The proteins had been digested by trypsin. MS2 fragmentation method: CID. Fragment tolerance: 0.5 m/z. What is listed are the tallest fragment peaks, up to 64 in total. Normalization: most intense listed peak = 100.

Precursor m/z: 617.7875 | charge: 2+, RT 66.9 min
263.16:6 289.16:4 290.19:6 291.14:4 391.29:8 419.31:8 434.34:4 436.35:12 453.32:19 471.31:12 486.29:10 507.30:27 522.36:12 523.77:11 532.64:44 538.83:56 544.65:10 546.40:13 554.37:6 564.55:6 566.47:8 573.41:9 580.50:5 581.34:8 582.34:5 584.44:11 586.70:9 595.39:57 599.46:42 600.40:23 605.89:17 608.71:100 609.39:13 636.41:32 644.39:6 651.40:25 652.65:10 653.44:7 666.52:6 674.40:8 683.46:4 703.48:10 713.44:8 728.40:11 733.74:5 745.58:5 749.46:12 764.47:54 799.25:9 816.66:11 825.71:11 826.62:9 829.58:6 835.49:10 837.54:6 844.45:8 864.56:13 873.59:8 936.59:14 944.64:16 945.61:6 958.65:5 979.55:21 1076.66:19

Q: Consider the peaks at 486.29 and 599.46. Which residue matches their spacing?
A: That is a gap of 113.17, so it matches leucine or isoleucine (L/I) (residue mass 113.08).

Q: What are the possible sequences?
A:
  (+57.02)-TPDDLEAFNR (confidence 0.85)

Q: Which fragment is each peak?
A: 608.71 parent-H2O²⁺ | 538.83 y9²⁺ | 599.46 b5 | 636.41 y5 | 507.30 y4 | 979.55 y8 | 1076.66 y9 | 864.56 y7 | 749.46 y6 | 436.35 y3 | 728.40 b6 | 486.29 b4 | 419.31 y3-NH3 | 581.34 b5-H2O | 289.16 y2

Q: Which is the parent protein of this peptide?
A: Putative cysteine protease YraA (yraA, O06006), residues 153 to 162.

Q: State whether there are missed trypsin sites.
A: No missed cleavages.

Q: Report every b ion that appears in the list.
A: b4, b5 and b6.

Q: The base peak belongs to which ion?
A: The peak at m/z 608.71 belongs to parent-H2O²⁺, i.e. the whole peptide after loss of water.